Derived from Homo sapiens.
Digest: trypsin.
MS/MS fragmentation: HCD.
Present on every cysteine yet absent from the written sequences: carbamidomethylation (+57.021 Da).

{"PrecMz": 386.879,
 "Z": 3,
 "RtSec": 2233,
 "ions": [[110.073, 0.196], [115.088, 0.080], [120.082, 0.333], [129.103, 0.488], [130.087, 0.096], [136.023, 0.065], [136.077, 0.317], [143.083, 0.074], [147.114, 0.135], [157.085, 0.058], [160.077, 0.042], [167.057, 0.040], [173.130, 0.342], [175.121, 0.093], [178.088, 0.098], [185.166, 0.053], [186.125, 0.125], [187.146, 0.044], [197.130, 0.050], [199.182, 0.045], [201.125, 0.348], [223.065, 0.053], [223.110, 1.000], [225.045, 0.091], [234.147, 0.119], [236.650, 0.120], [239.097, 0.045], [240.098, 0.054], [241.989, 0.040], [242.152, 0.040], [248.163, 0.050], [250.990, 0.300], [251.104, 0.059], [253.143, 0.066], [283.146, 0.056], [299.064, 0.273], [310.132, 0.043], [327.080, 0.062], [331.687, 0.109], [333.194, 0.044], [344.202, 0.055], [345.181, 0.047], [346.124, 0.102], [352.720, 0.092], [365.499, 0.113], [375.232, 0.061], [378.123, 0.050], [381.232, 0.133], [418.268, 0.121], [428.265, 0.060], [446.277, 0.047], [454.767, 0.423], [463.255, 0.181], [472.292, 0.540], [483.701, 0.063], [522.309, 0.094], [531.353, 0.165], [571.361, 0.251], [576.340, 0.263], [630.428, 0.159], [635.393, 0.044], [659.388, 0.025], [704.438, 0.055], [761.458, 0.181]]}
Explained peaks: y1 +K 147.114, y2 +S 234.147, y4 +TQ 463.255, y5 +L 576.340, y6 +K 704.438, y6^2+ 352.720, y7 +G 761.458, y7^2+ 381.232, y8^2+ +F 454.767, b2 +SY 251.104, y1-18 129.103, y1-17 130.087, y3-17 345.181, b5-18^2+ 283.146, a2 223.110, internal-FGK 333.194, internal-FGKL 446.277, immonium F 120.082, immonium Y 136.077
Best match: SYFGKLTQSK (confidence 99%)
Modifications: none | Formula: C53H83N13O16 | Theoretical neutral mass: 1157.6081 Da | Matched intensity: 45% | Backbone bonds with an ion: 7 of 9 | Taxon: Homo sapiens | Stretches of unproven order: S1-Y2, T7-Q8